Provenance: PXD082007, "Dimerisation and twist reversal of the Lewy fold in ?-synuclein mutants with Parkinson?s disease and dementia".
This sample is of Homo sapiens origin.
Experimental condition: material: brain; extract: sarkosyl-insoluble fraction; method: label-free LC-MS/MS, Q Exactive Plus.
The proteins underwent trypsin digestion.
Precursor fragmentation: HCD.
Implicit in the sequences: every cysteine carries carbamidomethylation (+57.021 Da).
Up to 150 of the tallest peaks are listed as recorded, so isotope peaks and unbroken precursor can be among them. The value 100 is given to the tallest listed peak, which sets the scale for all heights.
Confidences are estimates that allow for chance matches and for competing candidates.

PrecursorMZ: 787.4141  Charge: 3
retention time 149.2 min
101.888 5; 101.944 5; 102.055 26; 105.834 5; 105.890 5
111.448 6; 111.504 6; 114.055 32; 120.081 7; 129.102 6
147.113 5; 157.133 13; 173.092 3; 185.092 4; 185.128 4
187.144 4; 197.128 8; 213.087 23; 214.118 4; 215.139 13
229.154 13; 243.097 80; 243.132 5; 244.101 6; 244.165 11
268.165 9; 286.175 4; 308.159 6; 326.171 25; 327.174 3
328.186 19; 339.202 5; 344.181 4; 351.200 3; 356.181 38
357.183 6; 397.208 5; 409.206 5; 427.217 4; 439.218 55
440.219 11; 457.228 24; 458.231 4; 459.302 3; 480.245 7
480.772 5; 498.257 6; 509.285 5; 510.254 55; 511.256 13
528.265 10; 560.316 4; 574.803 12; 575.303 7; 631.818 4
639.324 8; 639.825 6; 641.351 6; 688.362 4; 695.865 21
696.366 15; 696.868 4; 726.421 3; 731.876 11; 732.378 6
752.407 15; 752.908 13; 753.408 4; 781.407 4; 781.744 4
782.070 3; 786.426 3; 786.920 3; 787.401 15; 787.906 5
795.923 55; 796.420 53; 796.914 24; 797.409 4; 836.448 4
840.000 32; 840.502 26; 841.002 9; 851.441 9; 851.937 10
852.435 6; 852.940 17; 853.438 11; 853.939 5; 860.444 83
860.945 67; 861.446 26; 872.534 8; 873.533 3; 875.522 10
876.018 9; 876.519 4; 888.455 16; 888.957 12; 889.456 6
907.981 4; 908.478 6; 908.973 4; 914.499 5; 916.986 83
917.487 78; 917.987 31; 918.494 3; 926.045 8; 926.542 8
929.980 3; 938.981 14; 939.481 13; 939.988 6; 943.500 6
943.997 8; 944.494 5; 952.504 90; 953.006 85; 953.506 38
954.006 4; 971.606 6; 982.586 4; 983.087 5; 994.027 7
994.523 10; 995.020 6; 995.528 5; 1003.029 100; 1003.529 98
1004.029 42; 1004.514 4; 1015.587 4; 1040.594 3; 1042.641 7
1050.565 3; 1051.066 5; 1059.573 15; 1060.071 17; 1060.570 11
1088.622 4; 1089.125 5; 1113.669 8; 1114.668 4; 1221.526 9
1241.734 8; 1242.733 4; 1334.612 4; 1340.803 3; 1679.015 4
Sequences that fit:
- (ac)-AELTALESLIEMGFPRGRAEK	high
Modifications: acetylation on the N-terminus
Theoretical neutral mass: 2359.2206 Da
Precursor error: -0.0 ppm
Matched intensity: 76%
Backbone bonds with an ion: 15 of 20
Protein: UBX domain-containing protein 1 (UBXN1, Q04323)
Residues: 2-22
Protein's organism: Homo sapiens
Order not shown by the fragments: F14-R16, G17-E20
Fragment matches: y(18)++ at 1003.029 | y(18)++ isotope at 1003.529 | y(17)++ at 952.504 | y(17)++ isotope at 953.006 | y(15)++ at 860.444 | y(16)++ at 916.986 | b(2)+ at 243.097 | y(16)++ isotope at 917.487 | y(15)++ isotope at 860.945 | b(4)-H2O+ at 439.218 | b(5)-H2O+ at 510.254 | y(14)++ at 795.923 | y(14)++ isotope at 796.420 | y(18)++ 2nd isotope at 1004.029 | b(3)+ at 356.181 | y(17)++ 2nd isotope at 953.506 | b(1)+ at 114.055 | y(16)++ 2nd isotope at 917.987 | immonium E at 102.055 | y(15)++ 2nd isotope at 861.446 | internal ELT-H2O at 326.171 | b(4)+ at 457.228 | y(12)++ at 695.865 | a(3)+ at 328.186 | y(19)++ isotope at 1060.071 | y(13)++ at 752.407 | y(19)++ at 1059.573 | y(12)++ isotope at 696.366 | internal LT at 215.139 | b(5)-H2O+ isotope at 511.256 | y(13)++ isotope at 752.908 | internal AL-CO at 157.133 | y(10)++ at 574.803 | y(19)++ 2nd isotope at 1060.570 | b(4)-H2O+ isotope at 440.219 | b(5)+ at 528.265 | y(18)-NH3++ at 994.523 | y(15)-H2O++ isotope at 851.937 | internal LTA-H2O at 268.165 | y(15)-H2O++ at 851.441 | y(11)++ at 639.324 | internal LT-H2O at 197.128 | y(17)-NH3++ at 943.997 | y(10)++ isotope at 575.303 | immonium F at 120.081 | y(18)-H2O++ at 994.027 | b(2)+ isotope at 244.101 | b(6)+ at 641.351 | b(3)+ isotope at 357.183 | y(16)-NH3++ at 908.478 | y(18)-NH3++ isotope at 995.020 | y(11)++ isotope at 639.825 | y(15)-H2O++ 2nd isotope at 852.435 | y(1)-H2O+ at 129.102 | internal EL at 243.132 | y(1)+ at 147.113 | y(17)-NH3++ isotope at 944.494 | y(8)++ at 480.772 | y(18)-NH3++ 2nd isotope at 995.528 | y(9)++ at 509.285 | y(19)-NH3++ at 1051.066 | b(4)+ isotope at 458.231 | internal AL at 185.128 | y(13)++ 2nd isotope at 753.408 | y(12)++ 2nd isotope at 696.868 | internal LTA at 286.175 | y(17)++ 3rd isotope at 954.006 | p-H2O+++ isotope at 781.744 | y(16)-NH3++ isotope at 908.973 | internal ELT at 344.181 | internal LT-CO at 187.144 | p-H2O+++ at 781.407 | y(5)+ at 560.316 | y(16)-H2O++ at 907.981 | y(16)++ 3rd isotope at 918.494 | internal ELT-H2O isotope at 327.174 | internal TA at 173.092 | y(19)-H2O++ at 1050.565